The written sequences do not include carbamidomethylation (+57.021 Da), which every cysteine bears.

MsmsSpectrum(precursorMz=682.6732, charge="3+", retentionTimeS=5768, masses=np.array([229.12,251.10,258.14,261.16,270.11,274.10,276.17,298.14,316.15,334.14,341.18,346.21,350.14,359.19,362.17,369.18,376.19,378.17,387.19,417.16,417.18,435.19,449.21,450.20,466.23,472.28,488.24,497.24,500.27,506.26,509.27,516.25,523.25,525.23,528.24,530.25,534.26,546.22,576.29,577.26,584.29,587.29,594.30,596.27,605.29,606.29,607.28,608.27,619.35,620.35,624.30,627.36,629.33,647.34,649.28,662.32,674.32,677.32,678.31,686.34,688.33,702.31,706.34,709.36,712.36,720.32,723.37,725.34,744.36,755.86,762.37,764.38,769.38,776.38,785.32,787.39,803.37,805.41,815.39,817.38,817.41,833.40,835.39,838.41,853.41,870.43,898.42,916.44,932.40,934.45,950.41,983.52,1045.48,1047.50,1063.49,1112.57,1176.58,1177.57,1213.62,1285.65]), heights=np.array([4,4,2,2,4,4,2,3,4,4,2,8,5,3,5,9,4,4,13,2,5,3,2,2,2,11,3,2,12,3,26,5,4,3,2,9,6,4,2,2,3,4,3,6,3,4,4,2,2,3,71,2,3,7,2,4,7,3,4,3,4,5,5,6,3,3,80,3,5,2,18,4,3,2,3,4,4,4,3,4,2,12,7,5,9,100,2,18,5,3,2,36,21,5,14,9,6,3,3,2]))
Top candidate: LDSALFDATELFVDYAQK, probability 99%
Chemical formula: C94H140N20O31
Theoretical neutral mass: 2044.9993 Da
Cleavages seen: 14 of 17
Precursor neutral mass: 2044.998 Da
Order taken from the database: L1-D2, A16-K18
Peak annotations:
- y3, 346.21
- y4, 509.27
- y5, 624.30
- y6, 723.37
- y7, 870.43
- y8, 983.52
- y9, 1112.57
- y10, 1213.62
- b2, 229.12
- b3, 316.15
- b4, 387.19
- b5, 500.27
- b6, 647.34
- b7, 762.37
- b8, 833.40
- b9, 934.45
- b10, 1063.49
- b11, 1176.58
- y2-NH3, 258.14
- y5-H2O, 606.29
- y5-NH3, 607.28
- y6-NH3, 706.34
- y7-NH3, 853.41
- b3-H2O, 298.14
- b4-H2O, 369.18
- b6-H2O, 629.33
- b7-H2O, 744.36
- b8-H2O, 815.39
- b9-H2O, 916.44
- b10-H2O, 1045.48
- a4, 359.19
- a5, 472.28
- a6, 619.35
- a8, 805.41
- int LF, 261.16
- int DSA, 274.10
- int FDA, 334.14
- int DYA, 350.14
- int FVD, 362.17
- int LFD, 376.19
- int VDY, 378.17
- int DATE, 417.16
- int FVDY, 525.23

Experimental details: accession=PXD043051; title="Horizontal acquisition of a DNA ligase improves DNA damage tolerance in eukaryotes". The sample was prepared from Adineta vaga. Proteins were proteolysed with trypsin. Instrument for these spectra: timsTOF Pro.